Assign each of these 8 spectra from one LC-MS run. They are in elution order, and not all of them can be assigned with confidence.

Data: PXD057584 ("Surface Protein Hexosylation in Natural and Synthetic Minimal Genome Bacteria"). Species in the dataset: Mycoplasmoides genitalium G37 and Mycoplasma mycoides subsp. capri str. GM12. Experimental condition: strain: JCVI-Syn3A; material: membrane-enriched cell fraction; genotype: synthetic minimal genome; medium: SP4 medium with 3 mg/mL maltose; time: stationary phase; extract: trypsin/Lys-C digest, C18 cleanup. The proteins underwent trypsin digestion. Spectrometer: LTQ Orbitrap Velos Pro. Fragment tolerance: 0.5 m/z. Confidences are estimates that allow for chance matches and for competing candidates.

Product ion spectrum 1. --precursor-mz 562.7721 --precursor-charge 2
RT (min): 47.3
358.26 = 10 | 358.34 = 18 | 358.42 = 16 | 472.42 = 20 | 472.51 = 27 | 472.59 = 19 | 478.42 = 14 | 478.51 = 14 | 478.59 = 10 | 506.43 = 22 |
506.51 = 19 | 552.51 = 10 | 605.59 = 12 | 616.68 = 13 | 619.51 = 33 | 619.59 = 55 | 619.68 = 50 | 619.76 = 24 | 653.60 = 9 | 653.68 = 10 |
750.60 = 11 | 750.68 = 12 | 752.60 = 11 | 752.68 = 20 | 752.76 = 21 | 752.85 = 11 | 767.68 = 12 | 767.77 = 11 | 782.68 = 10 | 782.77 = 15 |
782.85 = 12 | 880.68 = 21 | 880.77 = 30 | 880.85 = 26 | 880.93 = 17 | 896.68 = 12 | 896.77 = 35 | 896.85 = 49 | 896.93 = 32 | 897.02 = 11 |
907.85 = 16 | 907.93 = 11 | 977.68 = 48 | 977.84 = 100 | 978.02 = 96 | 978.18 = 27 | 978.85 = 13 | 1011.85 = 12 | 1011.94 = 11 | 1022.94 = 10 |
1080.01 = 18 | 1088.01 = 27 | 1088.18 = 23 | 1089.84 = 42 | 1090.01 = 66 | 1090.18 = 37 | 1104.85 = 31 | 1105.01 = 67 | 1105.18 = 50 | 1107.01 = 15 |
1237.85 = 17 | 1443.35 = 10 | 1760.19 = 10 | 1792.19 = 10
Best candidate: IDNYFNPNK
P(correct): 90%
Explained peaks:
m/z 358.34: y3
m/z 472.51: y4
m/z 619.59: y5
m/z 782.77: y6
m/z 896.85: y7
m/z 1011.85: y8
m/z 506.43: b4
m/z 653.68: b5
m/z 767.68: b6
m/z 750.68: b6-NH3
m/z 478.51: a4

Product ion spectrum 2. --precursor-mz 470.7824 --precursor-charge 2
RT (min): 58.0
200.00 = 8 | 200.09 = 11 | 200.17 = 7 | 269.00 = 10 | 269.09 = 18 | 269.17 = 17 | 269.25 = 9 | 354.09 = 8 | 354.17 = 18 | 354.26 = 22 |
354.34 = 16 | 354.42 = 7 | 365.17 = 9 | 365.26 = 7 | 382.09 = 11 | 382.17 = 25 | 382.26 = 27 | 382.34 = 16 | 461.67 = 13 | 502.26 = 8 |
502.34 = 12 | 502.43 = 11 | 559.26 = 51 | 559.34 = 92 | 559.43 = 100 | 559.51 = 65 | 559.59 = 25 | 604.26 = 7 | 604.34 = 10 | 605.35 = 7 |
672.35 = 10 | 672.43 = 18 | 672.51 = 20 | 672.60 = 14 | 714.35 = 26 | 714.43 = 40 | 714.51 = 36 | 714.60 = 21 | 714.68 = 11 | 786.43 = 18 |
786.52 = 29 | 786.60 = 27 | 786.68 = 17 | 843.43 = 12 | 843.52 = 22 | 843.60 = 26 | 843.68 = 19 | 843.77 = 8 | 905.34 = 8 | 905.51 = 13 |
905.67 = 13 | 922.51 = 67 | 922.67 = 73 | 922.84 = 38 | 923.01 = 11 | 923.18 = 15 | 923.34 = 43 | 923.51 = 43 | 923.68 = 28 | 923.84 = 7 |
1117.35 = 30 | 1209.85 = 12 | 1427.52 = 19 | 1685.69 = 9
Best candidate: PGNLGTLIR
P(correct): 90%
Explained peaks:
m/z 502.34: y4
m/z 559.43: y5
m/z 672.51: y6
m/z 786.52: y7
m/z 843.60: y8
m/z 269.09: b3
m/z 382.26: b4
m/z 365.17: b4-NH3
m/z 354.26: a4
m/z 461.67: precursor-H2O++

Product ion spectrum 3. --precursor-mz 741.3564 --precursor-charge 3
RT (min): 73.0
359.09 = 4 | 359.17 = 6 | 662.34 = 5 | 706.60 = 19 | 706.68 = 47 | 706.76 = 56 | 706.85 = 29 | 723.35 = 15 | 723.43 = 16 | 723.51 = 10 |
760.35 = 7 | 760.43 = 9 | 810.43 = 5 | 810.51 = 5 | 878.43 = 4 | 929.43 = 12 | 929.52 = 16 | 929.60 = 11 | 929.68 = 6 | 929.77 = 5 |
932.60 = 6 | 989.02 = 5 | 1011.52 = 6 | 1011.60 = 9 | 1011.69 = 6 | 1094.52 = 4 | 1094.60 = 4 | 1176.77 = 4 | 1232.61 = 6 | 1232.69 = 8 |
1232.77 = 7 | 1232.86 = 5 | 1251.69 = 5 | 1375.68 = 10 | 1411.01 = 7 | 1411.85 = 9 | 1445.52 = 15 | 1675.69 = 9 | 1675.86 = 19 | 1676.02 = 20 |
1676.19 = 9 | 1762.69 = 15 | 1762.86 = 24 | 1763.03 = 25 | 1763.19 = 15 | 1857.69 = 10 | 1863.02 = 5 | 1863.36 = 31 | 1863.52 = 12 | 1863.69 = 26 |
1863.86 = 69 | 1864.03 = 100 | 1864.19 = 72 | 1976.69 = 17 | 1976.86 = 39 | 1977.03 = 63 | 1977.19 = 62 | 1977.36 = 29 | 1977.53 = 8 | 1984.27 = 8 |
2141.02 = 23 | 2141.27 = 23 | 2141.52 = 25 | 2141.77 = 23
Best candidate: unassigned

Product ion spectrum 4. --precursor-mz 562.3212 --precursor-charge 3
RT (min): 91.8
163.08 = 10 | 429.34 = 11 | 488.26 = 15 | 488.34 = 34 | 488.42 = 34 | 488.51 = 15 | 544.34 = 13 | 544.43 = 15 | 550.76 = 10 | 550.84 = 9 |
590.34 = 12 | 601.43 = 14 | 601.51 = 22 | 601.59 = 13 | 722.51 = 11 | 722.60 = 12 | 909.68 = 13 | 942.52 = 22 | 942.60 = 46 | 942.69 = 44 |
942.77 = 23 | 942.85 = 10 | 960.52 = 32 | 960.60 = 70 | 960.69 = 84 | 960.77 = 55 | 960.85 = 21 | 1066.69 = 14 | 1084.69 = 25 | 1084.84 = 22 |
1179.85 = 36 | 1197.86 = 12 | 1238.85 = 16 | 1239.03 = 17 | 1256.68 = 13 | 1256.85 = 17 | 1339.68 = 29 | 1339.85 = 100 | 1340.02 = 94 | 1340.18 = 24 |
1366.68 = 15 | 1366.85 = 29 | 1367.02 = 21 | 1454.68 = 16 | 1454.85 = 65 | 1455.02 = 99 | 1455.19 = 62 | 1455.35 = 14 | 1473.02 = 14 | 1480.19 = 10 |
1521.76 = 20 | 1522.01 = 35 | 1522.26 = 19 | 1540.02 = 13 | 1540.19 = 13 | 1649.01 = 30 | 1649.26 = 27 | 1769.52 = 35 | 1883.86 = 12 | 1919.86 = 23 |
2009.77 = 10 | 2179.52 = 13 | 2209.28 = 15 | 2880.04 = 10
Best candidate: no peptide assigned

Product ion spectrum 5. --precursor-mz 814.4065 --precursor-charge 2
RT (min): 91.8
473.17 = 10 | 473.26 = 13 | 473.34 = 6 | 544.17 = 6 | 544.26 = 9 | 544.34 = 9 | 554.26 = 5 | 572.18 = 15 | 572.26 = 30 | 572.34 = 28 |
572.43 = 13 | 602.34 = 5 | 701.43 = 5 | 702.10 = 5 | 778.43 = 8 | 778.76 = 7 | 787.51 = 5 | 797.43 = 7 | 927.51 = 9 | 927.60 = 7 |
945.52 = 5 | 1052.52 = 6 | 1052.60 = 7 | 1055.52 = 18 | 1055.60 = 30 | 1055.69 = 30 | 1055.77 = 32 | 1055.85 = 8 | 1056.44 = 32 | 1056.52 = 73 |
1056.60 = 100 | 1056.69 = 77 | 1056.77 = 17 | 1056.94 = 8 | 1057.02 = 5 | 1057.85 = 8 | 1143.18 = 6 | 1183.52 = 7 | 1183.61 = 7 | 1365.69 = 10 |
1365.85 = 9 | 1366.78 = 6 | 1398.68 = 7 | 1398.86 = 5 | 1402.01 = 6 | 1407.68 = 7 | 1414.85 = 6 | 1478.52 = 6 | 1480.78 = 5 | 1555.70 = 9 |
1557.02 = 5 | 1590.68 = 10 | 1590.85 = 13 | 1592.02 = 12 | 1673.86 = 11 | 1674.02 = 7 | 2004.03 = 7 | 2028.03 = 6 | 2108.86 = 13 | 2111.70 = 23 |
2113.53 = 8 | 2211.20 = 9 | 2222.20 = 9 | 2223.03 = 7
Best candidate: DIEDVPQ(deam)EVQDVLK
P(correct): 65%
Explained peaks:
m/z 602.34: y5
m/z 701.43: y6
m/z 1056.60: y9
m/z 473.26: b4
m/z 572.26: b5
m/z 927.51: b8
m/z 554.26: b5-H2O
m/z 544.26: a5

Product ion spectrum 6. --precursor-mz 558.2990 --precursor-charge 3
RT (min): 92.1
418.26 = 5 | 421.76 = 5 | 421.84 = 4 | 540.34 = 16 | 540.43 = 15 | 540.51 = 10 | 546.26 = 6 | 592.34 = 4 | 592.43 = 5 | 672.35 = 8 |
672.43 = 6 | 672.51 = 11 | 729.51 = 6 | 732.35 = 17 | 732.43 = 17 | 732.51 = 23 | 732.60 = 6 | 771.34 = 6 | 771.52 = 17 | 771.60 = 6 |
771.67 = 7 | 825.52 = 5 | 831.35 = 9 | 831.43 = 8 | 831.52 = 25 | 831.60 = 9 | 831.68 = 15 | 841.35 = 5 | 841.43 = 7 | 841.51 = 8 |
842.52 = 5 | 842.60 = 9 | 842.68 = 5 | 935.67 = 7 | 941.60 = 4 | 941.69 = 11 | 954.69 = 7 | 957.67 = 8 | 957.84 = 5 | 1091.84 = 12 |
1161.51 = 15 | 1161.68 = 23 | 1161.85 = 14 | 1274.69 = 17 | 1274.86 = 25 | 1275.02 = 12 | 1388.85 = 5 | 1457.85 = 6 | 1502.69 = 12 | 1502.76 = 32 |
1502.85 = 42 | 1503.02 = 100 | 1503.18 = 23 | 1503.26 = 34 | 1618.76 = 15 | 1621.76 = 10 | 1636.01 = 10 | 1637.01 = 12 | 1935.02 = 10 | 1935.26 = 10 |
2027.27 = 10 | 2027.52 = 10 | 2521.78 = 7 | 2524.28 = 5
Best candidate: GLPIYNAIVWQDQR
P(correct): 90%
Explained peaks:
m/z 418.26: y3
m/z 546.26: y4
m/z 732.51: y5
m/z 831.52: y6
m/z 1503.02: y12
m/z 729.51: b7
m/z 842.60: b8
m/z 421.76: b8++
m/z 941.69: b9
m/z 1274.69: y10-H2O
m/z 1388.85: y11-NH3
m/z 825.52: b8-NH3

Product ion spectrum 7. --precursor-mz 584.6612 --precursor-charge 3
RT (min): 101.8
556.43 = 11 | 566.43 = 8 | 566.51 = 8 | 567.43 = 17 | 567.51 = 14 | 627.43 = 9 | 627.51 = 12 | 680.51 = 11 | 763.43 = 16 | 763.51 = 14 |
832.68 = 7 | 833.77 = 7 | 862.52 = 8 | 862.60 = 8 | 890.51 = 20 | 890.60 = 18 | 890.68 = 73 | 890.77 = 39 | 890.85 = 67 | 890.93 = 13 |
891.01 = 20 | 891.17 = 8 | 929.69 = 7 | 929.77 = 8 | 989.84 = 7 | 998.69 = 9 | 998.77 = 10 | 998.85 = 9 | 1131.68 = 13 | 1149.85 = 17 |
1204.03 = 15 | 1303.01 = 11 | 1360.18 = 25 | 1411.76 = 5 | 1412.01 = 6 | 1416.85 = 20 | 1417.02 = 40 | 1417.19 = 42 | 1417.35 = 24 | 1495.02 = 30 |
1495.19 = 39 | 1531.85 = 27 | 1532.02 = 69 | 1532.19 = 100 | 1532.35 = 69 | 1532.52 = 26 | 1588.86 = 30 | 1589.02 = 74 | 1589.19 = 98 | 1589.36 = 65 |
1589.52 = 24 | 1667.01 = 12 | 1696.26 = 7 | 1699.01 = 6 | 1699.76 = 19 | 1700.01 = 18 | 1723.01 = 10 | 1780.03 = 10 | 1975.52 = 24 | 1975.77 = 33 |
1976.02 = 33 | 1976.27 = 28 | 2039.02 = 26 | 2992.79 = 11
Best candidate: YGDGGVDVVPIIH(cam)LLK
P(correct): 35%
Explained peaks:
m/z 567.43: y4
m/z 890.68: y7
m/z 989.84: y8
m/z 1204.03: y10
m/z 1303.01: y11
m/z 1360.18: y12
m/z 1417.19: y13
m/z 1532.19: y14
m/z 1589.19: y15
m/z 763.43: b8
m/z 862.60: b9
m/z 680.51: y5 or y12++

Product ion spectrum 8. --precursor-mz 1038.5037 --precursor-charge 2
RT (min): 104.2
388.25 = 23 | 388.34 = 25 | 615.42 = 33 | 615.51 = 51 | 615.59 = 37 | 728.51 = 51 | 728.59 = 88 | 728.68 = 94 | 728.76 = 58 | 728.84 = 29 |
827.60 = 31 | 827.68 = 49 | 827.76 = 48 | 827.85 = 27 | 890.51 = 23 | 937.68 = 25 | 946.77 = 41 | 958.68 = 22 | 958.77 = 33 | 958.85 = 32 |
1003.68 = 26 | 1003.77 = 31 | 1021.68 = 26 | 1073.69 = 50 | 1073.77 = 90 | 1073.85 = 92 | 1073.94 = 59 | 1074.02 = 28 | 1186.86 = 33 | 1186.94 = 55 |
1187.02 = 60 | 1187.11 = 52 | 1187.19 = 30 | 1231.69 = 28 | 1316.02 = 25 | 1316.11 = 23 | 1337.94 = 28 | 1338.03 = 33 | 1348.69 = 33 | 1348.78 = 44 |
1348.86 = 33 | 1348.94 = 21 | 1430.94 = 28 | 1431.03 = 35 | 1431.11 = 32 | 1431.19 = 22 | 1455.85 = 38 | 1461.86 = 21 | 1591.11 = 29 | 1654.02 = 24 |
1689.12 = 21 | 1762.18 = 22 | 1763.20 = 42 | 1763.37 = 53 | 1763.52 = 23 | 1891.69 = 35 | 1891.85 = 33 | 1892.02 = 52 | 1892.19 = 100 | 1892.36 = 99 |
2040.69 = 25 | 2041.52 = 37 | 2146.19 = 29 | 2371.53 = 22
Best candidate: AIEN(deam)GC(cam)DEIDMVLNIGALK
P(correct): 95%
Explained peaks:
m/z 388.34: y4
m/z 615.51: y6
m/z 728.68: y7
m/z 827.68: y8
m/z 958.77: y9
m/z 1073.85: y10
m/z 1187.02: y11
m/z 1316.02: y12
m/z 1431.03: y13
m/z 1591.11: y14
m/z 1763.20: y16
m/z 1892.19: y17
m/z 946.77: y17++
m/z 890.51: b8
m/z 1003.77: b9
m/z 1348.78: b12
m/z 1461.86: b13
m/z 1689.12: b15
m/z 937.68: y17-H2O++
m/z 1231.69: b11-H2O